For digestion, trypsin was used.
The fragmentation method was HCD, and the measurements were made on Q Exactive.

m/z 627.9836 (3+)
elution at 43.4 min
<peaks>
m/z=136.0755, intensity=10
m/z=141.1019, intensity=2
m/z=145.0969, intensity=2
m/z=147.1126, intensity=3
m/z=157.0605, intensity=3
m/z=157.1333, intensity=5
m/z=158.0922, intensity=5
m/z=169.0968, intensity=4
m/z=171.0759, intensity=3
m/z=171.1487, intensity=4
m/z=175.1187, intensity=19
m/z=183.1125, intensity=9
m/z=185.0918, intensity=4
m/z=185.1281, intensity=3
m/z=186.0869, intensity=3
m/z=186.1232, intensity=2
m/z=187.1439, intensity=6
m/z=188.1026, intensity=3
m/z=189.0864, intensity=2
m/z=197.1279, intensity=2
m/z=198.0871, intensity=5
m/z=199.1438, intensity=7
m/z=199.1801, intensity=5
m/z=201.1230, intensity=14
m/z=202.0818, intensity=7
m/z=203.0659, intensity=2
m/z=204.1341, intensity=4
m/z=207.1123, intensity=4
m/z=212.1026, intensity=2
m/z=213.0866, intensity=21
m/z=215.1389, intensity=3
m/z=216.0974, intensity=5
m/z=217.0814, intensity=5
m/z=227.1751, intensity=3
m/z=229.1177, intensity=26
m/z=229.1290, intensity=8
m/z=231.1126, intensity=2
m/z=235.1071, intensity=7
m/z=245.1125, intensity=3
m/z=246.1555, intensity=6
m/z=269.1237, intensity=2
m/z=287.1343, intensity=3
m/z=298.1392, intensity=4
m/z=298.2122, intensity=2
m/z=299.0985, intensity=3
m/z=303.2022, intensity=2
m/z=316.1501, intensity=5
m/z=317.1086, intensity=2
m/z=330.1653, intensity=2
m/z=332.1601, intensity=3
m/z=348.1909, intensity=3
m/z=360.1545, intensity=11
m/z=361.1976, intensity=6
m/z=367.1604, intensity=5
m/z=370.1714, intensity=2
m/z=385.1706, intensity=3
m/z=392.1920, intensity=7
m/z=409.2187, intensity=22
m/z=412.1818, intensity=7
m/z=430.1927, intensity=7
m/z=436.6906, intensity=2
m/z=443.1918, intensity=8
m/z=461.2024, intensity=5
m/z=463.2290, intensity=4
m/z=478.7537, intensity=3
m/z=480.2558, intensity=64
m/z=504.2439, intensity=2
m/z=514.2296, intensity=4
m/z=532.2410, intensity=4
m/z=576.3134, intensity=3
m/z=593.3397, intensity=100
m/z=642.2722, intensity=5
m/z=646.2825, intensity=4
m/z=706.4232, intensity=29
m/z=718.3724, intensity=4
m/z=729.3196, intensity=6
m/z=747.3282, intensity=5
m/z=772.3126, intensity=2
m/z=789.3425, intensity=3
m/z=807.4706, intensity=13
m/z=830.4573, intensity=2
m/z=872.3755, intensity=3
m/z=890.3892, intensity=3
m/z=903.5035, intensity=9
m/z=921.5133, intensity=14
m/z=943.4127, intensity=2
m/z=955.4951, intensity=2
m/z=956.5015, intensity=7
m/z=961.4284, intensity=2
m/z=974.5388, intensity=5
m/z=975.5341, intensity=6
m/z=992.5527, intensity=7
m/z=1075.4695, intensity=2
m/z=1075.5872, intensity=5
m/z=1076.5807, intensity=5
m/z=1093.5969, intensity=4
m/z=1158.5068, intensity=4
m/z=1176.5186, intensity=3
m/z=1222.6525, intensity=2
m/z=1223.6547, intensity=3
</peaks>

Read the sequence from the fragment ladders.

Taking the precursor at m/z 627.9836 with its charge of 3+, we get a neutral mass of 1880.929 Da.

We read the y series from the C-terminus, starting from water plus a proton (19.018):
y1 175.1187: +156.1009 = R
y2 246.1555: +71.0368 = A
y3 409.2187: +163.0632 = Y
y4 480.2558: +71.0371 = A
y5 593.3397: +113.0839 = L/I
y6 706.4232: +113.0835 = L/I
y7 807.4706: +101.0474 = T
y8 921.5133: +114.0427 = N
y9 992.5527: +71.0394 = A
y10 1093.5969: +101.0442 = T
Last y -> MH+ (whole peptide): 788.34 = an unresolved gap

b ladder, starting at 1.007 for a proton, read from the N-terminus:
b2 229.1177: +228.1104 = a gap that may be D + L/I, or E + V, or M + P (this step gives no order)
b3 316.1501: +87.0324 = S
b4 430.1927: +114.0426 = N
b6 642.2722: +212.0795 = a gap that may be D + P (this step gives no order)
b7 789.3425: +147.0703 = F
b8 890.3892: +101.0467 = T
b9 961.4284: +71.0392 = A
b10 1075.4695: +114.0411 = N
b11 1176.5186: +101.0491 = T

That gives [gap 228.1104]SN[gap 212.0795]FTANTLLAYAR; these steps do not settle the rest. L is written for L/I.

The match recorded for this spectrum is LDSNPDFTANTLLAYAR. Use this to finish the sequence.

Gap 228.1104 -> LD (228.111)
Gap 212.0795 -> PD (212.080)
Its calculated mass is 1880.927 Da, and the precursor gives 1880.929.

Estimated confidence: confident, 99%
Peak identities: imm(Y) = 136.0755 | int LA-CO = 157.1333 | y1-NH3 = 158.0922 | y1 = 175.1187 | int PD-CO = 185.0918 | int LA = 185.1281 | int AN = 186.0869 | int TL-CO = 187.1439 | int NT-CO = 188.1026 | int TL-H2O = 197.1279 | int NT-H2O = 198.0871 | int LL-CO = 199.1801 | a2 = 201.1230 | int SN = 202.0818 | int DS = 203.0659 | int AY-CO = 207.1123 | int NP = 212.1026 | int PD = 213.0866 | int TL = 215.1389 | int NT = 216.0974 | int LL = 227.1751 | b2 = 229.1177 | y2-NH3 = 229.1290 | int AY = 235.1071 | y2 = 246.1555 | int TAN-H2O = 269.1237 | int TAN = 287.1343 | b3-H2O = 298.1392 | int LLA = 298.2122 | int DSN-H2O = 299.0985 | b3 = 316.1501 | int DSN = 317.1086 | int LAY = 348.1909 | int PDF = 360.1545 | y3-NH3 = 392.1920 | y3 = 409.2187 | b4-H2O = 412.1818 | b4 = 430.1927 | int PDFT = 461.2024 | y4-NH3 = 463.2290 | y4 = 480.2558 | int PDFTA = 532.2410 | y5-NH3 = 576.3134 | y5 = 593.3397 | b6 = 642.2722 | int PDFTAN = 646.2825 | y6 = 706.4232 | b7-NH3 = 772.3126 | b7 = 789.3425 | y7 = 807.4706 | b8-H2O = 872.3755 | b8 = 890.3892 | y8-H2O = 903.5035 | y8 = 921.5133 | b9-H2O = 943.4127 | b9 = 961.4284 | y9-H2O = 974.5388 | y9 = 992.5527 | b10 = 1075.4695 | y10-H2O = 1075.5872 | y10-NH3 = 1076.5807 | y10 = 1093.5969 | b11-H2O = 1158.5068 | b11 = 1176.5186 | y11-H2O = 1222.6525 | y11-H2O isotope = 1223.6547